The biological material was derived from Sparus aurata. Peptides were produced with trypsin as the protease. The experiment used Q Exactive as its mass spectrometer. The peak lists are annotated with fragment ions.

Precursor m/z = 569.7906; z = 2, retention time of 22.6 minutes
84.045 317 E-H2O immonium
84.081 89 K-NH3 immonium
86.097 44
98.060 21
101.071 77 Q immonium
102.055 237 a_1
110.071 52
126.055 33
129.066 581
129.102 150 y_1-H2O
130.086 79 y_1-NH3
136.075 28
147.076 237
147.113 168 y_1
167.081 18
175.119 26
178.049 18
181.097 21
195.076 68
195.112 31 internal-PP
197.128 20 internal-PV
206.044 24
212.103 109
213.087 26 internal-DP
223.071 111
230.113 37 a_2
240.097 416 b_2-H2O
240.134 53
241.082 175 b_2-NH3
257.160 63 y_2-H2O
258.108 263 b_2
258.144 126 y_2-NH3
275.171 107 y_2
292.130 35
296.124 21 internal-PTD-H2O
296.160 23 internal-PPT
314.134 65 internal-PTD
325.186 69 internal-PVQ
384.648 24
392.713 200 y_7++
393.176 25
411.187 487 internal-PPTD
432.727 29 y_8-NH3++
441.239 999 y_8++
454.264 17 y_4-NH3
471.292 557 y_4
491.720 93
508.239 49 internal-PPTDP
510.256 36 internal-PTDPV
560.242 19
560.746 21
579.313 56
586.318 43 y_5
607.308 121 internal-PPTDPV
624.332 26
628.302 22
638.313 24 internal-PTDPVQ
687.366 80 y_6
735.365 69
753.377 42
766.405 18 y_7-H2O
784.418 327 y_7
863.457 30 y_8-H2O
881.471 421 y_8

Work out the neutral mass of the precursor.
A neutral mass of 1137.567 Da follows from (m/z − 1.00728) × 2.

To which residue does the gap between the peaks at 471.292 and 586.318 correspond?
The residue matching the gap of 115.026 is aspartate (D), residue mass 115.027.

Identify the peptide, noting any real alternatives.
EQPPTDPVQK
P(correct): 0.99